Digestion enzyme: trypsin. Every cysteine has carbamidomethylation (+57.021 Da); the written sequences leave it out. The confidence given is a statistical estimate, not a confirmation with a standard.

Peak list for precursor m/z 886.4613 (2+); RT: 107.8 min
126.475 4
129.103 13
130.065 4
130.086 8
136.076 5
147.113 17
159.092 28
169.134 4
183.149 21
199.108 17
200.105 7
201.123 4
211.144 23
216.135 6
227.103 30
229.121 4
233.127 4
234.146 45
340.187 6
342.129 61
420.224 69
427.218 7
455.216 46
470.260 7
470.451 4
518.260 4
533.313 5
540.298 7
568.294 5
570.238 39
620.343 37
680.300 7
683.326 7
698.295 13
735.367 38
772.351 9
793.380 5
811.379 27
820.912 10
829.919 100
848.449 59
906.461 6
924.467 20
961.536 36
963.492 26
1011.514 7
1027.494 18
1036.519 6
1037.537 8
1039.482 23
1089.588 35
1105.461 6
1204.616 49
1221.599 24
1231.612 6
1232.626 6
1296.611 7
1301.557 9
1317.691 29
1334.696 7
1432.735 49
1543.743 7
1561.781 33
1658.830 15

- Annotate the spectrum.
  147.113 is y1+; 234.146 is y2+; 420.224 is y3+; 533.313 is y4+; 620.343 is y5+; 735.367 is y6+; 848.449 is y7+; 961.536 is y8+; 1089.588 is y9+; 1204.616 is y10+; 1317.691 is y11+; 1432.735 is y12+; 1561.781 is y13+; 1658.830 is y14+; 829.919 is y14++; 211.144 is b2+; 340.187 is b3+; 455.216 is b4+; 568.294 is b5+; 683.326 is b6+; 811.379 is b7+; 924.467 is b8+; 1037.537 is b9+; 129.103 is y1-H2O+; 130.086 is y1-NH3+; 216.135 is y2-H2O+; 1543.743 is y13-H2O+; 820.912 is y14-H2O++; 793.380 is b7-H2O+; 906.461 is b8-H2O+; 1221.599 is b11-H2O+; 1334.696 is b12-H2O+; 183.149 is a2+; 427.218 is a4+; 199.108 is internal PE-CO; 201.123 is internal SI; 227.103 is internal PE; 470.260 is internal LDQL; 570.238 is internal PEDLD; 698.295 is internal PEDLDQ; 159.092 is imm(W)

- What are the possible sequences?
  IPEDLDQLLDSIWSK (prob. 0.99)
Probable second peptide in the scan: DPEIM[+15.9949]GIMSDPVMQAILQQAQSDPAALSEHM[+15.9949]R [z=4] - 342.129 is b3+; 772.351 is b7+; 1027.494 is y9+; 1105.461 is b10+